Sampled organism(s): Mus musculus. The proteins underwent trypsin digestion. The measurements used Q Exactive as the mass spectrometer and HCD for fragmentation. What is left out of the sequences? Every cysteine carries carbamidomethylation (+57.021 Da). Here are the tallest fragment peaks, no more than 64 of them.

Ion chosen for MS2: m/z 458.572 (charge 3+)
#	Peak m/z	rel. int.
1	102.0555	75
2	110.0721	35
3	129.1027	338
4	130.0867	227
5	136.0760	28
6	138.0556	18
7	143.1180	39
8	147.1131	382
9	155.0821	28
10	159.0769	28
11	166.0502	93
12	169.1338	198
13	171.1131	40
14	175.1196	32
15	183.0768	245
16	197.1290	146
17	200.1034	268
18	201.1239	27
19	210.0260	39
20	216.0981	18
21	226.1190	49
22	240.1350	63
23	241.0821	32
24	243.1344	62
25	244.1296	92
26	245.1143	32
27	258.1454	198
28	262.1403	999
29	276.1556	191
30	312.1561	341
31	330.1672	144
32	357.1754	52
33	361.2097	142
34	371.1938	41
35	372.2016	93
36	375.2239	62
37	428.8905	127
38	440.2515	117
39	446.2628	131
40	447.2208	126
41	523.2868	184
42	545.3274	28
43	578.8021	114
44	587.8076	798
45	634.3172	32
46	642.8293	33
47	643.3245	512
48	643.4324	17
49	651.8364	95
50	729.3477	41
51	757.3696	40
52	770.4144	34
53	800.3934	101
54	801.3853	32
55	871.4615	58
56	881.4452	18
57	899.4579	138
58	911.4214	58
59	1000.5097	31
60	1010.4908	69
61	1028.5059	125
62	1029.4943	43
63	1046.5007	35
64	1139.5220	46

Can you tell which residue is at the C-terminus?
Lysine (K)

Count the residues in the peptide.
It contains 12 residues.

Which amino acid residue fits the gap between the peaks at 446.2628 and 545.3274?
Observed 99.0646, residue mass 99.0684, matched to valine (V).

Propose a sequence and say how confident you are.
AQEENRTVAVEK [0.99]

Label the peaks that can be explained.
102.0555	imm. E
129.1027	y1-H2O
130.0867	y1-NH3
143.1180	internal VA-CO
147.1131	y1
171.1131	internal VA
183.0768	b2-NH3
200.1034	b2
201.1239	internal TV
258.1454	y2-H2O
276.1556	y2
372.2016	internal NRT
375.2239	y3
446.2628	y4
523.2868	y9++
545.3274	y5
578.8021	y10-H2O++
587.8076	y10++
642.8293	y11-H2O++
643.3245	y11-NH3++
651.8364	y11++
911.4214	b8-NH3

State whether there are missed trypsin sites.
The sequence shows 1: after R6.

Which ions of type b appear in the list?
b2.